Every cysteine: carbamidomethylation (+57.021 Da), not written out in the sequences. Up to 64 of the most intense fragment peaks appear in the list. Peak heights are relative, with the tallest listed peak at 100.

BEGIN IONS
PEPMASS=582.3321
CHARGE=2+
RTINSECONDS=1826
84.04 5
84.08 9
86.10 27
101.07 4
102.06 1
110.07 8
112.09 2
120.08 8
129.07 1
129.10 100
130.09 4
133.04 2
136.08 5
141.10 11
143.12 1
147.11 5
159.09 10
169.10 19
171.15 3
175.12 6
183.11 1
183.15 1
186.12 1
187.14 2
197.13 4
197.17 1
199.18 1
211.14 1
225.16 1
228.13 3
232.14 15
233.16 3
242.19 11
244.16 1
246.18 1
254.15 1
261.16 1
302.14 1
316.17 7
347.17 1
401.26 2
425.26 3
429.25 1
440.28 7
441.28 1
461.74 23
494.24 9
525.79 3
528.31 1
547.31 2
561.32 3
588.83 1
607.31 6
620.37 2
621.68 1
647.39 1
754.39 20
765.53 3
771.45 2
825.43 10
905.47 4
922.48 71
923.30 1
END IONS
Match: LKPAFIFDGR
Confidence in the match: near certain, 99%
Chemical formula: C56H86N14O13
Bonds covered: 9 of 9
Precursor neutral mass: 1162.650 Da
Order not shown by the fragments: none
Identified fragments:
922.48  y8
86.10  Imm-L/I
461.74  y8^2+
754.39  y6
169.10  int(PA)
232.14  y2
141.10  int(PA-CO)
242.19  b2
825.43  y7
494.24  y4
84.08  Imm-K-NH3
120.08  Imm-F
316.17  int(PAF)
607.31  y5
175.12  y1
233.16  int(FI-CO)
525.79  y9^2+
112.09  Imm-R-NH3
347.17  y3
225.16  b2-NH3
261.16  int(FI)

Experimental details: Sample organism: Homo sapiens. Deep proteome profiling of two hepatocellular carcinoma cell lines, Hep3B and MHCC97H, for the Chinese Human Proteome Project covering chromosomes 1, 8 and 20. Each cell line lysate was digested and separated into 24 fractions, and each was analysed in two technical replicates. Recorded for this sample: run type: fraction series; strain: MHCC97H; material: cells; health: hepatocellular carcinoma; method: Q Exactive, data-dependent LC-MS/MS; fraction: fraction 16. Fragmentation used: HCD.